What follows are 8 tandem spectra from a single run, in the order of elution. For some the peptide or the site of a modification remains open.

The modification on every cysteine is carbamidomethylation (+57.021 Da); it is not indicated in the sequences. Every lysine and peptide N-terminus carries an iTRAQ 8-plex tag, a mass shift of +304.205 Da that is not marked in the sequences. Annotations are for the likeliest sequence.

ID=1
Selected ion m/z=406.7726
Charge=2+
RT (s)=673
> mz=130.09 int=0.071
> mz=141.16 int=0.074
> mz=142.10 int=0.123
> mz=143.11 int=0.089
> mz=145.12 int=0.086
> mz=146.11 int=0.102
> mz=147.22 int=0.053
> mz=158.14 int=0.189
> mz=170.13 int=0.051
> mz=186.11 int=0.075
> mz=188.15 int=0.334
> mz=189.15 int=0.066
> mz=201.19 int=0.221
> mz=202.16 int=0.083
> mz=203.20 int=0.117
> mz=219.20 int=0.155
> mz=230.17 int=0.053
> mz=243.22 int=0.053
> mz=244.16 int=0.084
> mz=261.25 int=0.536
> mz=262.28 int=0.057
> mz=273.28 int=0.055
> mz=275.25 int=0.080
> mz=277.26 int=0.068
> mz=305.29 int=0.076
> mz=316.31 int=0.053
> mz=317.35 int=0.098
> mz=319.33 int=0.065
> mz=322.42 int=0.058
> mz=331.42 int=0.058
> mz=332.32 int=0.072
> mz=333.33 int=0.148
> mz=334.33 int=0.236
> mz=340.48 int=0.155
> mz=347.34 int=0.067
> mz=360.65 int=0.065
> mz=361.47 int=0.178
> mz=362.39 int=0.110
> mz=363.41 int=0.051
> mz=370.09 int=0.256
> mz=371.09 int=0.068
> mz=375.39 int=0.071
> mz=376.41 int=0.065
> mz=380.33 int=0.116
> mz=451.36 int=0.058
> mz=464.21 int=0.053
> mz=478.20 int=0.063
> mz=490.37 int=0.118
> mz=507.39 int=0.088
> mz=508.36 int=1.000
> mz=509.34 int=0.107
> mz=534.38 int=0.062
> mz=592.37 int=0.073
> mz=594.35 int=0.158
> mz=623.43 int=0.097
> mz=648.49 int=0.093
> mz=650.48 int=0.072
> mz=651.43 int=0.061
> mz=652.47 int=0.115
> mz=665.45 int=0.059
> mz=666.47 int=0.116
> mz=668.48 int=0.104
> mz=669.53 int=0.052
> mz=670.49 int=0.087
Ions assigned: no assignments
Peptide: not identified

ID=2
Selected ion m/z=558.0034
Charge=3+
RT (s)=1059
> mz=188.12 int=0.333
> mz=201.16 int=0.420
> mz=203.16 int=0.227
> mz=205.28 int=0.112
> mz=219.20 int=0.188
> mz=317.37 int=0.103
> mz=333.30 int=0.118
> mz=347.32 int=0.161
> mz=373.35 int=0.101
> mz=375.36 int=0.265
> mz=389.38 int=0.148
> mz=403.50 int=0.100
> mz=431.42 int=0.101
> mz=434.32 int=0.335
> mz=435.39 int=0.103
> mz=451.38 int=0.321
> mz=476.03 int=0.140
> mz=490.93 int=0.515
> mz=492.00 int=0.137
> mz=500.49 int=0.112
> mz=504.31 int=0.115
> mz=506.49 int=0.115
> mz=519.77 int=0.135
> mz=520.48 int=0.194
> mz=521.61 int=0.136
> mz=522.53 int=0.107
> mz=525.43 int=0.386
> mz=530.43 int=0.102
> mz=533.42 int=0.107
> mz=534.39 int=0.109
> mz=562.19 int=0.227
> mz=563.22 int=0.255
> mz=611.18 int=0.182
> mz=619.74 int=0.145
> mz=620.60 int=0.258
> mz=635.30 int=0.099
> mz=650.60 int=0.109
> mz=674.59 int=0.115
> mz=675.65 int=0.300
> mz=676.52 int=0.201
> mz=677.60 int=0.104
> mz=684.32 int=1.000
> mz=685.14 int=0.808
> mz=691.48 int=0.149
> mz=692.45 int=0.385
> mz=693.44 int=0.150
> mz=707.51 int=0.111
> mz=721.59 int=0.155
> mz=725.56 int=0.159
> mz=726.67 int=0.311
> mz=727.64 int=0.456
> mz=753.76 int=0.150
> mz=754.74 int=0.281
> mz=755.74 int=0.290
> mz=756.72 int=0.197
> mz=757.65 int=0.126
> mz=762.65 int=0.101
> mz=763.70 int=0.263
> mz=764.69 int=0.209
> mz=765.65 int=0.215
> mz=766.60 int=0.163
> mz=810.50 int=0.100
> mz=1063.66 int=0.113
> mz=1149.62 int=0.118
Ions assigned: no assignments
Peptide: none found

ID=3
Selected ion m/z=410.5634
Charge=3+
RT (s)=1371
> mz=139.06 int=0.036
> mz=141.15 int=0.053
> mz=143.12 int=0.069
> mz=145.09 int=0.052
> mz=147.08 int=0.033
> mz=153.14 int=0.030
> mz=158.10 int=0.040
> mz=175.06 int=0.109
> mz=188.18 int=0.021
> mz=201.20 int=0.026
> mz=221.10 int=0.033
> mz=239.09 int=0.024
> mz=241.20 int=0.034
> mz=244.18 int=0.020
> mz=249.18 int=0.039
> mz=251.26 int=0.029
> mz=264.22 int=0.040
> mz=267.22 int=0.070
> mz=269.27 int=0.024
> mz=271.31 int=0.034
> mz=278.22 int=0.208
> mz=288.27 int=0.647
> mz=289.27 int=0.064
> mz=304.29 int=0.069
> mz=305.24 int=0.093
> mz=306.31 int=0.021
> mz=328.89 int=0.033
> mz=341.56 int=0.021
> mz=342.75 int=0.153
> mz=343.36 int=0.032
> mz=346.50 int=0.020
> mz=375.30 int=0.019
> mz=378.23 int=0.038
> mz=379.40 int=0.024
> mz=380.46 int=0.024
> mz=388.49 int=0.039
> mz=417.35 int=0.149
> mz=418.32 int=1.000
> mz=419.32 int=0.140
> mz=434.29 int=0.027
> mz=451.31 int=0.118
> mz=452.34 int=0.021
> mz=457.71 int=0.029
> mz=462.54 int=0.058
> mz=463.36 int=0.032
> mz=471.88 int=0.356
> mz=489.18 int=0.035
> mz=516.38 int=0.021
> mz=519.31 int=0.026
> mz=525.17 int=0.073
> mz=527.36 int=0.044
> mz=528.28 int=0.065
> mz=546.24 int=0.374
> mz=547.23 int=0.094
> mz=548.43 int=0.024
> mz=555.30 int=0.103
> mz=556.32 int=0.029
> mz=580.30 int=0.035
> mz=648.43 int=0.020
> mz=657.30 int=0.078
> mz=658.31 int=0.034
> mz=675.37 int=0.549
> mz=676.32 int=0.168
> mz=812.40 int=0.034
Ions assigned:
ion	m/z
b1	418.32
y2	288.27
y5	675.37
y4	546.24
b5++	471.88
b2++	278.22
y5 M+1	676.32
b3++	342.75
y3	417.35
b1 M+1	419.32
y1	175.06
b2	555.30
y4 M+1	547.23
a2	527.36
y6	812.40
b2 M+1	556.32
Peptide: LHEEELR
How sure: 60%
Other contenders: IHEEEIR (confidence 35%)

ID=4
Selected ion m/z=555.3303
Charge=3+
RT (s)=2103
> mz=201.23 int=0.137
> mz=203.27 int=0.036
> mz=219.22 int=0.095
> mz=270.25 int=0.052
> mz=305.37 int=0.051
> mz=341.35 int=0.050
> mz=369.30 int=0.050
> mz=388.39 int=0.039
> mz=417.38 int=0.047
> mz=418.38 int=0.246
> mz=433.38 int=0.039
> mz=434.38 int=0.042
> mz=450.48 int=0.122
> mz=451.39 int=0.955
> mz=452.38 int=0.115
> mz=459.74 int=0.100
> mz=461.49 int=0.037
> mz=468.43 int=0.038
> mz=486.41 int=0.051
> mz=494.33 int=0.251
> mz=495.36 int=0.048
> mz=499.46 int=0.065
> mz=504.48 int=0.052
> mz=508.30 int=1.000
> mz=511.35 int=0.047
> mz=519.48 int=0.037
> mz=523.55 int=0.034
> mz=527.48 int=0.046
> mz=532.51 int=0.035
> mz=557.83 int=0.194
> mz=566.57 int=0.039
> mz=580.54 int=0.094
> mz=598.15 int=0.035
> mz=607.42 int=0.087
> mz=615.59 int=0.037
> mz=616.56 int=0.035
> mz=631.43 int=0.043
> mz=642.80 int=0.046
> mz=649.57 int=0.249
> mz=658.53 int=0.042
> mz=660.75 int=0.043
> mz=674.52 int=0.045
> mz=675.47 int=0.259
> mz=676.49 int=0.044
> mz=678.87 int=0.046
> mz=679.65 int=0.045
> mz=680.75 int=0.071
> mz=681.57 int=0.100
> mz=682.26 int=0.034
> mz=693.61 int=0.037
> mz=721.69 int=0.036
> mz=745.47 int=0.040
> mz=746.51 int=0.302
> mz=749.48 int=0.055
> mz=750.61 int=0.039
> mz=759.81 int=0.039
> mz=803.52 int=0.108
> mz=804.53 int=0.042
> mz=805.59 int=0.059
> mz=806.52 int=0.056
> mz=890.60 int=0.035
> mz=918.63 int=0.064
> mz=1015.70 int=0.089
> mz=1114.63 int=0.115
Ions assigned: no assignments
Peptide: no peptide assigned

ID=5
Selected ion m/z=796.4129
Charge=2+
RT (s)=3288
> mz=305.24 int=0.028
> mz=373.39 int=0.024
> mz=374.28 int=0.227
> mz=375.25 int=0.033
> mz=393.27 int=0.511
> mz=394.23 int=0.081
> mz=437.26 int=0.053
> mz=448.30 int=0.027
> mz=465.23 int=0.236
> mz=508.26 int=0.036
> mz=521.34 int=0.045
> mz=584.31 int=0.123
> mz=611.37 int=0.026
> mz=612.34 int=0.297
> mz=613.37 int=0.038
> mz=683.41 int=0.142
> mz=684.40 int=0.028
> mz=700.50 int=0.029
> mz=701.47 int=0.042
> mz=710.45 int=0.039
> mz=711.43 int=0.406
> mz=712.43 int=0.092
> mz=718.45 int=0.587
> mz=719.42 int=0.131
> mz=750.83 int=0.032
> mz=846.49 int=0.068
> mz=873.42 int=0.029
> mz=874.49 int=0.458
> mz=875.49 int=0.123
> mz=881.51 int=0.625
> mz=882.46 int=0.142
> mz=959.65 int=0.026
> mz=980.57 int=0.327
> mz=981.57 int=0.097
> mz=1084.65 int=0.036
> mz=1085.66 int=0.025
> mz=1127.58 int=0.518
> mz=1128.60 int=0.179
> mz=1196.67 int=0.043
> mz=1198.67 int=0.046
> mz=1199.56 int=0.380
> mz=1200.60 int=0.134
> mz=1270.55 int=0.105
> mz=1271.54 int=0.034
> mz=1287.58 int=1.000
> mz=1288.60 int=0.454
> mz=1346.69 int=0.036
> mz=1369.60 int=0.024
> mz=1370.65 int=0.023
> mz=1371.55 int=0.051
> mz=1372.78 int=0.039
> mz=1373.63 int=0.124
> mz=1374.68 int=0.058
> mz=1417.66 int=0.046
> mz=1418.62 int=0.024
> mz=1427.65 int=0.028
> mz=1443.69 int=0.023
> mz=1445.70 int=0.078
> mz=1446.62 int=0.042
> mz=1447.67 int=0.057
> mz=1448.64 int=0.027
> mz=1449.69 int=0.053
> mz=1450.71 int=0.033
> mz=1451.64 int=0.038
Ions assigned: no assignments
Peptide: unassigned

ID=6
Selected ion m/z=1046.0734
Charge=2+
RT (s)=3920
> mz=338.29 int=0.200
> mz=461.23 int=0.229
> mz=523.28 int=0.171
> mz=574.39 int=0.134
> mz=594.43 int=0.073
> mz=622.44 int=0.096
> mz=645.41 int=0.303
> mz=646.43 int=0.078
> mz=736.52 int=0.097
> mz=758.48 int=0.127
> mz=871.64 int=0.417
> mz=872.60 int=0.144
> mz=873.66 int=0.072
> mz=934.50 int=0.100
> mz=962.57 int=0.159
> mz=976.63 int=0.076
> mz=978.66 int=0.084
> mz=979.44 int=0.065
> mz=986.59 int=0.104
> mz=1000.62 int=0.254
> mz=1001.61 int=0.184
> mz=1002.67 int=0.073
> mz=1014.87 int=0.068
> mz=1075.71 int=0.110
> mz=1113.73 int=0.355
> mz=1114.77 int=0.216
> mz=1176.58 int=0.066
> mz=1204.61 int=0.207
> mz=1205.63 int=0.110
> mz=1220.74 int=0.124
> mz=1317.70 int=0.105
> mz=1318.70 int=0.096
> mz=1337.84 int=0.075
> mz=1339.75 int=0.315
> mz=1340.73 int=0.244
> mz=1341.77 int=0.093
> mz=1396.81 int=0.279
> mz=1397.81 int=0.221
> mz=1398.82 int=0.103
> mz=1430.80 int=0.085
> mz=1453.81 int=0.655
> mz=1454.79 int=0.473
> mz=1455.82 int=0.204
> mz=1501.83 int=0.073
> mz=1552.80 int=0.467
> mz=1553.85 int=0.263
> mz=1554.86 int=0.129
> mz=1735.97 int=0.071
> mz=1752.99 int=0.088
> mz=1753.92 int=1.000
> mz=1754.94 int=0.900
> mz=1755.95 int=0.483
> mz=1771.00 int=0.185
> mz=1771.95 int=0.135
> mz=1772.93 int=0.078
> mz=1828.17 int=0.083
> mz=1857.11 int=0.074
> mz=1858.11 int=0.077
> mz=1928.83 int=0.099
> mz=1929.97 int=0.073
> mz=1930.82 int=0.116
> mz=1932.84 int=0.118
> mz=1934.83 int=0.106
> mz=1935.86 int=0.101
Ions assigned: no assignments
Peptide: no confident match

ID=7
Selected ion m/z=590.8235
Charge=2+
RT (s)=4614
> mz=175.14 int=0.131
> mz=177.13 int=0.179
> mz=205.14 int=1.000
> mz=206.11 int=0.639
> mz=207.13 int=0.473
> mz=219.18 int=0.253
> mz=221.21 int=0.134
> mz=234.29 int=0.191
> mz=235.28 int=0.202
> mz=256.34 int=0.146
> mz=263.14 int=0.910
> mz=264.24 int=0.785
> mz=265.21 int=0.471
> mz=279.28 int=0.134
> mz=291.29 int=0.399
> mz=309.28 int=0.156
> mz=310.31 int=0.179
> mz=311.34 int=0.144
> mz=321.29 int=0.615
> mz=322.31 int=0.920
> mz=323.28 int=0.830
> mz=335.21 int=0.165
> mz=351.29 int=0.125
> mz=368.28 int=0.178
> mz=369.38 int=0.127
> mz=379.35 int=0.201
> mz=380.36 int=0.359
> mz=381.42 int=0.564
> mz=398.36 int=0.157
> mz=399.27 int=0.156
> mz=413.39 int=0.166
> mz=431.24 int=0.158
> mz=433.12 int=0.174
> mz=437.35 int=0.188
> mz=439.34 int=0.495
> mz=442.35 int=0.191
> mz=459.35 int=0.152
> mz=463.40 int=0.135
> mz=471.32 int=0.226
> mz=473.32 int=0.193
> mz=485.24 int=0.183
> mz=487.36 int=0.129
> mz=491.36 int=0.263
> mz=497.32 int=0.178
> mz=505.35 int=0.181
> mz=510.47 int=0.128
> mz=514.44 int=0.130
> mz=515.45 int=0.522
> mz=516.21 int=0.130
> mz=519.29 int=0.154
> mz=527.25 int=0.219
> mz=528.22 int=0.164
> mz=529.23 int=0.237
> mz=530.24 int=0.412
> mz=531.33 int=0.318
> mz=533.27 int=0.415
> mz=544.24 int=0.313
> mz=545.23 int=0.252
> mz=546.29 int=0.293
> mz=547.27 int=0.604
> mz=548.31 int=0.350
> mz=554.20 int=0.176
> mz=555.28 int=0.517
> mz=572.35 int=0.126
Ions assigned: no assignments
Peptide: unknown

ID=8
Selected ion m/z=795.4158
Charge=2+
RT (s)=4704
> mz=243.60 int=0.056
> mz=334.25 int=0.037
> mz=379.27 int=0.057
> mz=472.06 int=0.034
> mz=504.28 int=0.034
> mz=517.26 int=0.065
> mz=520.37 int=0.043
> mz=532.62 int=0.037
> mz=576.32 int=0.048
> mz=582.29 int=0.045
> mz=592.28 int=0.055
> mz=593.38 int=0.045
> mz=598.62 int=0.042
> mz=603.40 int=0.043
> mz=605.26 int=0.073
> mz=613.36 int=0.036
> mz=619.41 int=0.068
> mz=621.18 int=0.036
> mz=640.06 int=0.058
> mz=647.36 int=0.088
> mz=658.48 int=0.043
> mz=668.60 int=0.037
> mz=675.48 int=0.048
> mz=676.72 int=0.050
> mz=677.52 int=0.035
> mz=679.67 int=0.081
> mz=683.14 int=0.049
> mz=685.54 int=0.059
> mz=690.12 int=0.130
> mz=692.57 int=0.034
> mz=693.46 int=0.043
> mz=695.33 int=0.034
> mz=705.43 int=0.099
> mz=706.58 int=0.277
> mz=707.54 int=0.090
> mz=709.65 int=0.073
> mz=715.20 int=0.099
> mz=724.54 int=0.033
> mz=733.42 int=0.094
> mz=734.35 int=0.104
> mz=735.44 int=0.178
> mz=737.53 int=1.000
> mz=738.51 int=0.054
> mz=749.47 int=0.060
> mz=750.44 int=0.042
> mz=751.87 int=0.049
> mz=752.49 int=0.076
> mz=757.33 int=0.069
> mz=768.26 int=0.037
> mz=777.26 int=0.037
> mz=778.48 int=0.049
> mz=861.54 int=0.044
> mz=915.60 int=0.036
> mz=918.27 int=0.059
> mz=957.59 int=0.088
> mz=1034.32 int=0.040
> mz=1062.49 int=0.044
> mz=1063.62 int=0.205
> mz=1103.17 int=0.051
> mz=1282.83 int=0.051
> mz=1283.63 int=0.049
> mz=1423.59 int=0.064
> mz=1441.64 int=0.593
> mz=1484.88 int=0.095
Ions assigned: no assignments
Peptide: not identified

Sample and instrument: Species sampled: Rattus rattus. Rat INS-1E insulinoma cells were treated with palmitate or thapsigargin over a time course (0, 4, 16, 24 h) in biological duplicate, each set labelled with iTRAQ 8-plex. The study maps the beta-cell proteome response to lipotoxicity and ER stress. Sample details: material: INS-1E insulinoma cells; strain: INS-1E. Protease used: trypsin. Measured on LTQ Orbitrap Velos (CID). Expect fragment mass errors of up to 0.5 m/z.